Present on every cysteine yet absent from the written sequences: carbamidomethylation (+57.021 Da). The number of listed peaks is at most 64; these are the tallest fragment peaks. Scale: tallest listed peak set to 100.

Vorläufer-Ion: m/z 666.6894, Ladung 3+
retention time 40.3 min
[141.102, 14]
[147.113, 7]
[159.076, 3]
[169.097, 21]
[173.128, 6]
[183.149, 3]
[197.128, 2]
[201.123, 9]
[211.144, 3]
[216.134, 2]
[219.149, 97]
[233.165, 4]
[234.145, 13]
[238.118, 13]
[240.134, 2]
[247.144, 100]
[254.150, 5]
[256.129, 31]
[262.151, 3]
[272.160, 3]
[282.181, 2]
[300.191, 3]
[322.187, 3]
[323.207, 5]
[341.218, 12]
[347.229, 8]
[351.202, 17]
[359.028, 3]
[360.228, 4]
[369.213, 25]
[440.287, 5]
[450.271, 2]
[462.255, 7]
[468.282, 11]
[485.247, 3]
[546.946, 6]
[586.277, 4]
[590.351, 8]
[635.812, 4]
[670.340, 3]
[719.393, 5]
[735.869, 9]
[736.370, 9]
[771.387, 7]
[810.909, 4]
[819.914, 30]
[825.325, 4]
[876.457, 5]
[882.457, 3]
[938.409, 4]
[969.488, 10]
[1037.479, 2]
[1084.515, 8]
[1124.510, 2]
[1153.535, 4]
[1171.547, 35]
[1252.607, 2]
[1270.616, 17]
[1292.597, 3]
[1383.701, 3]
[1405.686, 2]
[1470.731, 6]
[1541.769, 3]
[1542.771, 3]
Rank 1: VFIPASLVSDSYEKDLSK
Probability correct: 0.99
Runners-up: none
Modifications: none
Calculated mass: 1997.0357 Da
Matched intensity: 88%
Backbone bonds with an ion: 16 of 17
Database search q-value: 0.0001
Source protein: 30S ribosomal protein S1 (rps1, C7GDH9)
Species: Roseburia intestinalis
Neutral mass: 1997.046 Da
Residues the ladder does not order: V1-F2
Annotation:
[141.102, 14] [internal-PA-CO]
[147.113, 7] [y1]
[159.076, 3] [internal-AS]
[169.097, 21] [internal-PA]
[173.128, 6] [internal-SL-CO]
[183.149, 3] [internal-IP-CO]
[197.128, 2] [?]
[201.123, 9] [internal-SL]
[211.144, 3] [internal-IP]
[216.134, 2] [y2-H2O]
[219.149, 97] [a2]
[233.165, 4] [?]
[234.145, 13] [y2]
[238.118, 13] [internal-PAS-H2O]
[240.134, 2] [?]
[247.144, 100] [b2]
[254.150, 5] [internal-ASL-H2O]
[256.129, 31] [internal-PAS]
[262.151, 3] [?]
[272.160, 3] [internal-ASL]
[282.181, 2] [internal-IPA]
[300.191, 3] [internal-SLV]
[322.187, 3] [?]
[323.207, 5] [?]
[341.218, 12] [?]
[347.229, 8] [y3]
[351.202, 17] [?]
[359.028, 3] [?]
[360.228, 4] [b3]
[369.213, 25] [internal-IPAS]
[440.287, 5] [?]
[450.271, 2] [?]
[462.255, 7] [y4]
[468.282, 11] [internal-PASLV]
[485.247, 3] [y8^2+]
[546.946, 6] [y15^3+]
[586.277, 4] [y10^2+]
[590.351, 8] [y5]
[635.812, 4] [y11^2+]
[670.340, 3] [?]
[719.393, 5] [y6]
[735.869, 9] [y13^2+]
[736.370, 9] [y13^2+ M+1]
[771.387, 7] [y14^2+]
[810.909, 4] [y15-H2O^2+]
[819.914, 30] [y15^2+]
[825.325, 4] [?]
[876.457, 5] [y16^2+]
[882.457, 3] [y7]
[938.409, 4] [?]
[969.488, 10] [y8]
[1037.479, 2] [?]
[1084.515, 8] [y9]
[1124.510, 2] [?]
[1153.535, 4] [y10-H2O]
[1171.547, 35] [y10]
[1252.607, 2] [y11-H2O]
[1270.616, 17] [y11]
[1292.597, 3] [?]
[1383.701, 3] [y12]
[1405.686, 2] [?]
[1470.731, 6] [y13]
[1541.769, 3] [y14]
[1542.771, 3] [y14 M+1]

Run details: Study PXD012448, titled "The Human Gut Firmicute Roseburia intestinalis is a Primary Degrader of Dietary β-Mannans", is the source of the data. Source organism: Roseburia intestinalis L1-82. The sample: strain: L1-82; genome: PRJNA30005; medium: YCFA with 0.5% glucose; time: mid-exponential phase. For digestion, trypsin was used. Spectra from Q Exactive, fragmentation method HCD.